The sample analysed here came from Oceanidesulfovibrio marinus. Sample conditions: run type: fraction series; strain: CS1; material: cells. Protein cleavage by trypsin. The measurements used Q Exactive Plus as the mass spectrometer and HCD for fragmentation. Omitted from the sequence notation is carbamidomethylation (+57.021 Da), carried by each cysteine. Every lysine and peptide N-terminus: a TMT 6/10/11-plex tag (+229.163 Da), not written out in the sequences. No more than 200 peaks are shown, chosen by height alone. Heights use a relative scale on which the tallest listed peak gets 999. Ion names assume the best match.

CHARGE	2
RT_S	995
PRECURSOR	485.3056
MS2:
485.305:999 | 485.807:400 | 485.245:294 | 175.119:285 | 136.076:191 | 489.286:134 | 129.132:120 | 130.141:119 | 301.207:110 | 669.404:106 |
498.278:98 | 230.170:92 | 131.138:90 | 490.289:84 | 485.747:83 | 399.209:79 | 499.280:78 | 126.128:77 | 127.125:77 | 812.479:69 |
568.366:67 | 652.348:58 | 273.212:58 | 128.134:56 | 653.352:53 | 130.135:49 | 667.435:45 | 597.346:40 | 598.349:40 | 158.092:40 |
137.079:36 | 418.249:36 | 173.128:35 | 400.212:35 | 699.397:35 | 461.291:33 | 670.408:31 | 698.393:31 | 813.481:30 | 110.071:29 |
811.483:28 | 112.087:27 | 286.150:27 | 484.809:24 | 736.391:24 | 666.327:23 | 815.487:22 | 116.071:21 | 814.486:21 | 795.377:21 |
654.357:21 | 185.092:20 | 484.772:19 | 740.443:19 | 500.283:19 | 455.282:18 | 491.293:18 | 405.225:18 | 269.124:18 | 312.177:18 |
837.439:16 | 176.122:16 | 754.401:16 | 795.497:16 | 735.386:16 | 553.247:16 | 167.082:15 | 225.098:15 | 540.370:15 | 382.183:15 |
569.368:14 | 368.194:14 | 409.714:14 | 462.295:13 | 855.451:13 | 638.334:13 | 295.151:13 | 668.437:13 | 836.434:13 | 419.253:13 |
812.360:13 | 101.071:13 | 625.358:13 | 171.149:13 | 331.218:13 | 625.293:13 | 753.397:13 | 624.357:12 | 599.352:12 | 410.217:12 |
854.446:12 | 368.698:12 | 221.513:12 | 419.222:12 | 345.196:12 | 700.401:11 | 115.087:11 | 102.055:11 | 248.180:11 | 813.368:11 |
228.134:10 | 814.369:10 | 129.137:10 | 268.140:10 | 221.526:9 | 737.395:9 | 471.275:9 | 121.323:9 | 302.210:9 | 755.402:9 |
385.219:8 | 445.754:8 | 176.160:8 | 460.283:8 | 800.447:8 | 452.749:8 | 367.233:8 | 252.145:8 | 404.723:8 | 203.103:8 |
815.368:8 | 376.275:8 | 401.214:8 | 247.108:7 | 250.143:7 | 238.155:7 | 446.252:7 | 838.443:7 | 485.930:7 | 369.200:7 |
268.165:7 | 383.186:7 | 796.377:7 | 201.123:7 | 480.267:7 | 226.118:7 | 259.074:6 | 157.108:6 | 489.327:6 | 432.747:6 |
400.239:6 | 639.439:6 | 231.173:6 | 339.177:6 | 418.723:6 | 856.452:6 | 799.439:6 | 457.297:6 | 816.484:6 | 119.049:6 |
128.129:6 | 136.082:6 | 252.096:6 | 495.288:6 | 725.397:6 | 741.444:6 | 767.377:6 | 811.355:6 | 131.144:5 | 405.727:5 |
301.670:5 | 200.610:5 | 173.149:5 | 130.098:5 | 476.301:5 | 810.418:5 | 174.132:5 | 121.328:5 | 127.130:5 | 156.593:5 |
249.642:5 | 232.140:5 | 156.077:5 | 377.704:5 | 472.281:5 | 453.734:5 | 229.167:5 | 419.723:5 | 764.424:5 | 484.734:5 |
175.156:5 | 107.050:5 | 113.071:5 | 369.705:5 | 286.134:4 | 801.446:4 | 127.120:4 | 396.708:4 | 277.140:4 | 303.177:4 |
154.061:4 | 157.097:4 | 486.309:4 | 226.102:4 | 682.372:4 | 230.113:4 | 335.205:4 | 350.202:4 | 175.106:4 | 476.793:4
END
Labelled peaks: 175.119 y1, 303.177 y2, 669.404 y6, 335.205 y6^2, 301.207 b1, 455.282 b3, 568.366 b4, 667.435 b5, 795.497 b6, 157.108 y1-H2O, 158.092 y1-NH3, 286.150 y2-NH3, 385.219 y3-NH3, 273.212 a1, 540.370 a4, 639.439 a5, 476.301 prec-H2O^2, 476.793 prec-NH3^2, 485.305 prec^2, 268.165 int(PGI), 367.233 int(PGIV), 101.071 immonium Q, 112.087 immonium R-NH3, 230.170 whole tag, 126.128 reporter, 127.120 reporter, 127.125 reporter, 127.130 reporter, 128.129 reporter, 128.134 reporter, 129.132 reporter, 129.137 reporter, 130.135 reporter, 130.141 reporter, 131.138 reporter, 131.144 reporter, 176.122 y1 M+1, 231.173 whole tag M+1, 302.210 b1 M+1, 485.807 prec^2 M+1, 486.309 prec^2 M+2, 569.368 b4 M+1, 668.437 b5 M+1, 670.408 y6 M+1
Peptide: APGIVQR
Probability: 0.95
Molecular formula: C40[13C]4H77N12[15N]O11; Calculated mass: 968.5970 Da; Precursor error: -0.4 ppm; Share of listed intensity explained: 51%; Source protein: ATP synthase subunit alpha (atpA, A0A6P1ZNI9); Residues whose order the peaks leave open: P2-G3
Probable co-eluting peptide: TSAYTTVVSHR, 3+, precursor 484.27. Ions: 312.177 y2, 399.209 y3, 418.249 b2, 489.286 b3, 498.278 y4, 597.346 y5, 652.348 b4, 698.393 y6, 753.397 b5, 799.439 y7, 854.446 b6